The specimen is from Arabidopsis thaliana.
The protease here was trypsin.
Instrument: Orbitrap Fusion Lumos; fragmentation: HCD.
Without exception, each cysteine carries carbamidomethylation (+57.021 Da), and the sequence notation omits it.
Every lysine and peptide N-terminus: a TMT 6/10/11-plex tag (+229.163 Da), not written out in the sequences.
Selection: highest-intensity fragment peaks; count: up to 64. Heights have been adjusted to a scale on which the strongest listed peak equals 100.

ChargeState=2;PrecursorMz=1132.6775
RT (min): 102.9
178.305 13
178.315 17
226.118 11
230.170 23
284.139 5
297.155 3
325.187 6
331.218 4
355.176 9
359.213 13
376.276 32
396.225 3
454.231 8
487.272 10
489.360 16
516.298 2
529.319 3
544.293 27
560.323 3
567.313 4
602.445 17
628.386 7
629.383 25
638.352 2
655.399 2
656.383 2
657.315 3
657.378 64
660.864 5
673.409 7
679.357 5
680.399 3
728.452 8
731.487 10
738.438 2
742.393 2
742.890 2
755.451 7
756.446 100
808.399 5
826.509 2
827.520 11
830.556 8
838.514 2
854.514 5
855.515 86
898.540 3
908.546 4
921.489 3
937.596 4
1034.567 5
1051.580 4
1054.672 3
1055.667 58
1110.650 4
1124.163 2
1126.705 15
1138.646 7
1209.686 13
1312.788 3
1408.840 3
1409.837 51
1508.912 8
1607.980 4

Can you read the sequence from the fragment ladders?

A neutral mass of 2263.340 Da follows from the precursor at m/z 1132.6775 with charge 2+.

With water plus a proton (19.018) as the starting point, the y ladder from the C-terminus reads:
y1 376.276: +357.258 = K(+229.16)
y2 489.360: +113.084 = L/I
y3 602.445: +113.085 = L/I
y4 731.487: +129.042 = E
y5 830.556: +99.069 = V
y7 1055.667: +225.111 = possibly P + Q
y8 1126.705: +71.038 = A
y9 1312.788: +186.083 = W
y10 1409.837: +97.049 = P
y11 1508.912: +99.075 = V
y12 1607.980: +99.068 = V
From: last y ion; to: whole peptide (MH+); difference: 656.37 = a gap that this step does not resolve

Beginning at a proton (1.007), read the b ions from the N-terminus:
b1 359.213: +358.206 = E with the terminal +229.16
b2 487.272: +128.059 = Q
b3 544.293: +57.021 = G
b4 657.378: +113.085 = L/I
b5 756.446: +99.068 = V
b6 855.515: +99.069 = V
b8 1138.646: +283.131 = possibly P + W
b9 1209.686: +71.040 = A

Result: EQGLVVPWA{225.111}VELLK, incomplete where a mass is shown. L is written for L/I.

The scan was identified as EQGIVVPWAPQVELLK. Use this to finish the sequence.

225.111 = PQ (calculated 225.111)
Total: 2263.335 Da calculated, 2263.340 Da from the precursor.

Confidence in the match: high, 99%
Peak identities: 226.118 [int. PQ] | 230.170 [tag ion] | 284.139 [int. PW] | 297.155 [int. APQ] | 325.187 [int. PQV] | 331.218 [a1] | 355.176 [int. PWA] | 359.213 [b1] | 376.276 [y1] | 396.225 [int. APQV] | 454.231 [int. PQVE] | 487.272 [b2] | 489.360 [y2] | 516.298 [a3] | 544.293 [b3] | 567.313 [int. PQVEL] | 602.445 [y3] | 629.383 [a4] | 657.378 [b4] | 679.357 [int. PWAPQV] | 680.399 [int. PQVELL] | 728.452 [a5] | 731.487 [y4] | 738.438 [b5-H2O] | 756.446 [b5] | 827.520 [a6] | 830.556 [y5] | 855.515 [b6] | 1055.667 [y7] | 1110.650 [a8] | 1124.163 [precursor-NH3++] | 1126.705 [y8] | 1138.646 [b8] | 1209.686 [b9] | 1312.788 [y9] | 1409.837 [y10] | 1508.912 [y11] | 1607.980 [y12]